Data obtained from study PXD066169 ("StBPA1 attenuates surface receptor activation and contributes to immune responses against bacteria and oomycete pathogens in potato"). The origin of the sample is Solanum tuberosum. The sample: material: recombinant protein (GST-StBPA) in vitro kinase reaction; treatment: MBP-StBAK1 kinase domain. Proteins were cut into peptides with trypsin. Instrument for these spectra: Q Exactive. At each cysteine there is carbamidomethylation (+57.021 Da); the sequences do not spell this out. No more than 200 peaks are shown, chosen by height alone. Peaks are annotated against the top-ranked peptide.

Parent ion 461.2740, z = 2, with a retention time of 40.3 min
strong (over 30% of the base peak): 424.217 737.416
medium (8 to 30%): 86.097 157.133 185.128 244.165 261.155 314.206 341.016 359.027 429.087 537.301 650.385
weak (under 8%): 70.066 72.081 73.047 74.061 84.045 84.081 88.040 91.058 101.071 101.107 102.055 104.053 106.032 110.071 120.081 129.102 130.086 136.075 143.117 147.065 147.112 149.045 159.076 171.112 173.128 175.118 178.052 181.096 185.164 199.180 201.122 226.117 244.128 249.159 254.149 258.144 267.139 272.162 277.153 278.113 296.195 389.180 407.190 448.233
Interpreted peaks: y1 +K 147.112, y2 +N 261.155, y3 +Y 424.217, y4 +I 537.301, y5 +L 650.385, y6 +S 737.416, b2 +AL 185.128, b3 +S 272.162, y1-H2O 129.102, y1-NH3 130.086, y2-NH3 244.128, y3-NH3 407.190, b3-H2O 254.149, a2 157.133, a3 244.165, internal-LS-CO 173.128, internal-LS 201.122, internal-IY-CO 249.159, internal-IY 277.153, internal-YN 278.113, internal-LSL-H2O 296.195, internal-LSL 314.206, imm K-NH3 84.081, imm L/I 86.097, imm K 101.107, imm Y 136.075
Putative peptide: ALSLIYNK, probability 99%
Modified residues: none; Mass error: +0.4 ppm; Intensity explained: 75%; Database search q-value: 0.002; Taxon: Escherichia coli; Peptide ends: one end was not made by the enzyme; Order not shown by the fragments: A1-L2